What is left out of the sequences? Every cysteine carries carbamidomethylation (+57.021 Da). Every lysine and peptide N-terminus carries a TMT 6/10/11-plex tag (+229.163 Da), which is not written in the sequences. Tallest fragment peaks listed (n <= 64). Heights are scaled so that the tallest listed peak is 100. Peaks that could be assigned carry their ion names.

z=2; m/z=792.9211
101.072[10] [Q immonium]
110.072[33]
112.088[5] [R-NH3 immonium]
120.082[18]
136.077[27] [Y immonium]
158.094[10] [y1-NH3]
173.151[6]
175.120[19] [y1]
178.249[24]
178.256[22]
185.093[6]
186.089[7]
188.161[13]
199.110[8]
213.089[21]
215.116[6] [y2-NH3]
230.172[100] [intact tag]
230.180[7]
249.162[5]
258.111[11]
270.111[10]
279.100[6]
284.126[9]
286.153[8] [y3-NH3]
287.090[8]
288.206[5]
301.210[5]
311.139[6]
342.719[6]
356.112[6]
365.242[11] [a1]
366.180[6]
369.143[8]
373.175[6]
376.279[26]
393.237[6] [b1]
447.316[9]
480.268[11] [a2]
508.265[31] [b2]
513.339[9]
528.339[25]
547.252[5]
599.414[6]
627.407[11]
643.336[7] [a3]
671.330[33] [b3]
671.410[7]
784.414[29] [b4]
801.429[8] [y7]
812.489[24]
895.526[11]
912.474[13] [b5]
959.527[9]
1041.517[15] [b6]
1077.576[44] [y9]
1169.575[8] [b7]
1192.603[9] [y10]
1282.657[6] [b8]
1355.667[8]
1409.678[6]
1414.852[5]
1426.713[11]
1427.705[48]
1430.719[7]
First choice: YDYIQEQLAGR
Confidence: 0.99
Mods: only the fixed ones
Chemical formula: C68[13C]4H110N17[15N]O22
Calculated monoisotopic mass: 1583.8147 Da
Precursor mass error: +8.2 ppm
Matched intensity: 46%
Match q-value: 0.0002
Protein: Peptidase C45 acyl-coenzyme A:6-aminopenicillanic acid acyl-transferase (Dhaf_3984, B8FSY1)
Species: Desulfitobacterium hafniense

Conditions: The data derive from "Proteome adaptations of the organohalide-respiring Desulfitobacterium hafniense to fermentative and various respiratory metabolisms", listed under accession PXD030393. The specimen is from Desulfitobacterium hafniense DCB-2. Sample conditions: strain: DCB-2; material: cells; extract: OFF-Gel peptide fraction; fraction: 01. Cleaved with trypsin. The instrument was Orbitrap Fusion Lumos, and the fragmentation method was HCD.